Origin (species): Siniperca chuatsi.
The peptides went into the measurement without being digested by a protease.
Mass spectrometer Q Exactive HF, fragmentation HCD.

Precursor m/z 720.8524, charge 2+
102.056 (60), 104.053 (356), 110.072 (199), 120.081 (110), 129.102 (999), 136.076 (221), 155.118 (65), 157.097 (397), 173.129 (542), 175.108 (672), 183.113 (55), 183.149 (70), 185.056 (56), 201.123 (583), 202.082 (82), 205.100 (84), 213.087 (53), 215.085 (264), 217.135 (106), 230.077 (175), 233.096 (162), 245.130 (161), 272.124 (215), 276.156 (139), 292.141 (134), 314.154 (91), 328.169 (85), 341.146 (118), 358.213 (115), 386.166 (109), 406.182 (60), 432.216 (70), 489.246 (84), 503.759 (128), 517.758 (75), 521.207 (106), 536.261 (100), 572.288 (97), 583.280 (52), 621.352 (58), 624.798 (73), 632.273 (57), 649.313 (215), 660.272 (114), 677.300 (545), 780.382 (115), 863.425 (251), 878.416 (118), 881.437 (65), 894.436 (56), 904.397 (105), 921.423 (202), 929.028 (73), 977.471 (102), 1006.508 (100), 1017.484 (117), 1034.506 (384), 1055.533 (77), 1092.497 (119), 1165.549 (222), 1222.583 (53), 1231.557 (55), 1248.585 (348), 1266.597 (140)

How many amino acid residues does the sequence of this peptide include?
14 amino acid residues.

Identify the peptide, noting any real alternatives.
GVDNPGHPFIMTVG
Confidence: very high, 99%
Other contenders: nothing close

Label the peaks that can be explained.
175.108,y2
276.156,y3
1055.533,y10
157.097,b2
272.124,b3
386.166,b4
677.300,b7
921.423,b9
1034.506,b10
517.758,b10²⁺
1165.549,b11
583.280,b11²⁺
1266.597,b12
660.272,b7-NH3
904.397,b9-NH3
1017.484,b10-NH3
1248.585,b12-H2O
624.798,b12-H2O²⁺
129.102,a2
1006.508,a10
173.129,TV-CO internal
183.113,TV-H2O internal
201.123,TV internal
202.082,DN-CO internal
205.100,MT-CO internal
215.085,MT-H2O internal
217.135,PF-CO internal
230.077,DN internal
233.096,MT internal
245.130,PF internal
292.141,PGH internal
358.213,PFI internal
406.182,NPGH internal
536.261,PGHPF internal
104.053,immonium M
110.072,immonium H
120.081,immonium F

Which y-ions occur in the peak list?
y2, y3 and y10.

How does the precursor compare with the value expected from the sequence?
With a calculated m/z of 720.8506, the error comes to +2.4 ppm.

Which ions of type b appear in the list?
b2, b3, b4, b7, b9, b10, b11 and b12.

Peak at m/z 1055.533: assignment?
m/z 1055.533: y10, the last 10 residues (PGHPFIMTVG), charge 1+.